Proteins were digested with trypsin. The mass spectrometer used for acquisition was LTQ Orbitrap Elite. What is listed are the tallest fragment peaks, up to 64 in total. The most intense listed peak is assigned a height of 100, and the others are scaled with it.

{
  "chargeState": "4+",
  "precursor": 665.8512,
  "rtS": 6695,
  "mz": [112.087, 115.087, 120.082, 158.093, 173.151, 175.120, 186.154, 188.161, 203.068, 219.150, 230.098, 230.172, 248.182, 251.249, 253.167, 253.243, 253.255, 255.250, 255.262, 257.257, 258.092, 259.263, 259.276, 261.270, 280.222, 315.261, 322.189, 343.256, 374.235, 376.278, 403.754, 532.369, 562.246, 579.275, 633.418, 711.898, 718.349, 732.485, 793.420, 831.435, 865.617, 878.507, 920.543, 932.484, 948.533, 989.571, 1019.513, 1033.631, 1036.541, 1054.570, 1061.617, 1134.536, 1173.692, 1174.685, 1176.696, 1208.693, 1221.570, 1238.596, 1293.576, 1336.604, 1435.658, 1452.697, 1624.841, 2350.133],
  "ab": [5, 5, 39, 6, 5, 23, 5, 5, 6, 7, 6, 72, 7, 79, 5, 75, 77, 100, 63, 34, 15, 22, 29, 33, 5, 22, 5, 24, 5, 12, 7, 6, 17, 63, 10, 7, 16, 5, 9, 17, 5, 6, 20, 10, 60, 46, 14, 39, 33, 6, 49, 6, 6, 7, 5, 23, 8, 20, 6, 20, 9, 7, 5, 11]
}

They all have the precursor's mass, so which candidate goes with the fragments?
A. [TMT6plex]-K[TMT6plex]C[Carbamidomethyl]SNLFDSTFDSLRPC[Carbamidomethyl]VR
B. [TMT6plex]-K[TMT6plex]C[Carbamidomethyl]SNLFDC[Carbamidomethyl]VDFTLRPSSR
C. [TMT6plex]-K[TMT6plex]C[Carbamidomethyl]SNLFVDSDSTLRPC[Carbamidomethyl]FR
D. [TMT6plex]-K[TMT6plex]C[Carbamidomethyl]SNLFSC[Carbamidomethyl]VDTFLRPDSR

Option C. How many b and y ions does each candidate match? 6 for A, 6 for B, 12 for C and 6 for D.

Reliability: very strong, 99%
Ion assignments:
- y1 +R, 175.120
- y2 +F, 322.189
- y4 +PC[Carbamidomethyl], 579.275
- y8, 1036.541
- y10 +SD, 1238.596
- y12 +VD, 1452.697
- b2^2 +[TMT6plex]-K[TMT6plex]C[Carbamidomethyl], 374.235
- b4 +SN, 948.533
- b5 +L, 1061.617
- b6 +F, 1208.693
- b8^2 +VD, 711.898
- b10 +SD, 1624.841
- y1-NH3, 158.093
- y4-NH3, 562.246
- y5-NH3, 718.349
- y6-NH3, 831.435
- y7-NH3, 932.484
- y8-NH3, 1019.513
- y9-NH3, 1134.536
- y10-NH3, 1221.570
- y11-NH3, 1336.604
- y12-NH3, 1435.658
- a4, 920.543
- a5, 1033.631
- R-NH3 immonium, 112.087
- F immonium, 120.082
- tag ion, 230.172